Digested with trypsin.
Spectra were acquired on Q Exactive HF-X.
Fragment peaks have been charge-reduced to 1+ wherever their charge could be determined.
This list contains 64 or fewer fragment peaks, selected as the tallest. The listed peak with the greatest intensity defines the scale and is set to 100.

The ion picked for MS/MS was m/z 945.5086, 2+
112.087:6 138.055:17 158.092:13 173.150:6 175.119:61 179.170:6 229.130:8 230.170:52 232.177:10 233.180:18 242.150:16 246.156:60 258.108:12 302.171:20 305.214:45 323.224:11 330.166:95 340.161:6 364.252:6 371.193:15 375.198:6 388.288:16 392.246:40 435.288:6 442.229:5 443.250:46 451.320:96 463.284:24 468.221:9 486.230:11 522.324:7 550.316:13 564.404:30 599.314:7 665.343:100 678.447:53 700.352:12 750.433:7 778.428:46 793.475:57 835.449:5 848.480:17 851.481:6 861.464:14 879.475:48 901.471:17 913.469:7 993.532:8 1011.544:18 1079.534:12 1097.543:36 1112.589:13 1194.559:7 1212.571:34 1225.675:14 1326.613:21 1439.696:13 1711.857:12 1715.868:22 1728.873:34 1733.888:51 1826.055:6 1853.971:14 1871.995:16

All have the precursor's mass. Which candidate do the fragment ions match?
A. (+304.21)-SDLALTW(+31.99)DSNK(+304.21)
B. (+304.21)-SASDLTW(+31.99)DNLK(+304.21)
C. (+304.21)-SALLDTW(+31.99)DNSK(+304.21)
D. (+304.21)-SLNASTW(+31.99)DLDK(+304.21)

Selected: B, (+304.21)-SASDLTW(+31.99)DNLK(+304.21).

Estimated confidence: 90%
Peaks accounted for: 305.214 = whole tag, 330.166 = internal DLT, 364.252 = a1, 392.246 = b1, 435.288 = a2, 451.320 = y1, 463.284 = b2, 522.324 = a3, 550.316 = b3, 564.404 = y2, 665.343 = b4, 678.447 = y3, 750.433 = a5, 778.428 = b5, 793.475 = y4, 851.481 = a6, 861.464 = b6-18, 879.475 = b6, 993.532 = y5-18, 1011.544 = y5, 1079.534 = b7-18, 1097.543 = b7, 1112.589 = y6, 1194.559 = b8-18, 1212.571 = b8, 1225.675 = y7, 1326.613 = b9, 1439.696 = b10